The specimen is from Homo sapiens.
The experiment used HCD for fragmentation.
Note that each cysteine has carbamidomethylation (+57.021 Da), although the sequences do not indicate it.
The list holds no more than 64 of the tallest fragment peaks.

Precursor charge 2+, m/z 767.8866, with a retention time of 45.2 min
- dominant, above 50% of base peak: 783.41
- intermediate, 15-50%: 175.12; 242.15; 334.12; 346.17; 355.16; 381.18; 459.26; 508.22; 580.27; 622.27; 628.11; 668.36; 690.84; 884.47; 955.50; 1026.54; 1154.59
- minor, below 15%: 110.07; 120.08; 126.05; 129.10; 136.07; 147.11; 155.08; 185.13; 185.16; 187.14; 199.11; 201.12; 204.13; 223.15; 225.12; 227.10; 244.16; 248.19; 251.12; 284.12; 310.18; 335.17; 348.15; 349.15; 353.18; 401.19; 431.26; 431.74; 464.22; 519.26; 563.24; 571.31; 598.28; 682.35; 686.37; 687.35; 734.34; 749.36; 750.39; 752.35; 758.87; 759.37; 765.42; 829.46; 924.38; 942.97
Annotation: 175.12 = y1 +R, 686.37 = y5, 783.41 = y6 +P, 884.47 = y7 +T, 955.50 = y8 +A, 1026.54 = y9 +A, 1154.59 = y10 +Q, 690.84 = y12^2+ +PE, 155.08 = b2 +PG, 381.18 = b4 +PE, 580.27 = b6 +QA, 752.35 = b8 +AT, 668.36 = y5-H2O, 682.35 = y12-NH3^2+, 563.24 = b6-NH3, 734.34 = b8-H2O, 353.18 = a4, 758.87 = prec-H2O^2+, 759.37 = prec-NH3^2+, 199.11 = int(TP), 227.10 = int(PE), 284.12 = int(GPE), 355.16 = int(PEQ), 598.28 = int(PEQAAT)
Best candidate: PGPEQAATPPVWER (almost certain, 99%)
Calculated monoisotopic mass: 1533.7576 Da | Mass error: +0.7 ppm | Backbone bonds with an ion: 8 of 13 | Source protein: Zinc finger protein 414 (ZNF414, Q96IQ9) | Species: Homo sapiens | Measured neutral mass: 1533.759 Da